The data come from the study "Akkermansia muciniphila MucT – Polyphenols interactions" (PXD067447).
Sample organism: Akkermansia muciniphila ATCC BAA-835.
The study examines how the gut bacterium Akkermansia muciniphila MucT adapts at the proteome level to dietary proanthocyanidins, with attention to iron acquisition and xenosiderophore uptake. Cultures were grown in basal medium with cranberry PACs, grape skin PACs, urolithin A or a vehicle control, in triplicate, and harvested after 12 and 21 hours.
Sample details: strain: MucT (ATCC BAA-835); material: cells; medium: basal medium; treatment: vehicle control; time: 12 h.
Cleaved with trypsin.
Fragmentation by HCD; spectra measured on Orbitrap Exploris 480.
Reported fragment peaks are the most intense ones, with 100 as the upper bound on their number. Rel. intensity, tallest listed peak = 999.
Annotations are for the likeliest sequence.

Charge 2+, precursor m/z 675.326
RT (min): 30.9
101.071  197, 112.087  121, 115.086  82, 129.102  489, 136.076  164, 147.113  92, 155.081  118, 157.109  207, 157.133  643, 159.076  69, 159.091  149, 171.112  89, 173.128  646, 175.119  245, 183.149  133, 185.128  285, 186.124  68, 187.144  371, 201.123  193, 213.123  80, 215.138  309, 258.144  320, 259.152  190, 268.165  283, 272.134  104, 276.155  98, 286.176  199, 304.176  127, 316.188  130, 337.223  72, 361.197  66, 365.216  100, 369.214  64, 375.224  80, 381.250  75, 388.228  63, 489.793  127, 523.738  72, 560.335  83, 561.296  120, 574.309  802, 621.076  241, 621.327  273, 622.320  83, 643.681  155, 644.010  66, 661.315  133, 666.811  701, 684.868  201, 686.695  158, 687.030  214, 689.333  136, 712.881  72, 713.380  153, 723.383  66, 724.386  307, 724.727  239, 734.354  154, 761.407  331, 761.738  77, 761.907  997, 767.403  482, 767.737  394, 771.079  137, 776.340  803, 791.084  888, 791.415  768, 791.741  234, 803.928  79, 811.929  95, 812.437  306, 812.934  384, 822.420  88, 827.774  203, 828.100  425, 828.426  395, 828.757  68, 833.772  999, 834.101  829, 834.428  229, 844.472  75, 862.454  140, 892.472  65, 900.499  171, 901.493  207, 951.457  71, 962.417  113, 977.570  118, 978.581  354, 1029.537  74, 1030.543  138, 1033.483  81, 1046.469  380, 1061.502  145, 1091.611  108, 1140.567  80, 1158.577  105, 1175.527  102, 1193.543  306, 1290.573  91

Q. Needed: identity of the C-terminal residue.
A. R, arginine.

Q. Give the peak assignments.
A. 175.119: y(1), 388.228: y(4), 574.309: y(5), 689.333: y(6), 1046.469: y(9), 523.738: y(9) 2+, 1193.543: y(10), 304.176: b(2), 661.315: b(5), 776.340: b(6), 962.417: b(7), 1175.527: b(10), 157.109: y(1)-H2O, 272.134: y(3)-NH3, 666.811: p-NH3 2+, 112.087: Imm-R-NH3, 159.091: Imm-W

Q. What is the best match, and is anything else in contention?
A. RFPMEDWVGGR [99%]
Probably mixed in: AITITPGPIQEGPWGKVEK (3+), giving 147.113: y(1), 185.128: b(2), 276.155: y(2), 286.176: b(3), 375.224: y(3), 560.335: y(5), 1029.537: y(9)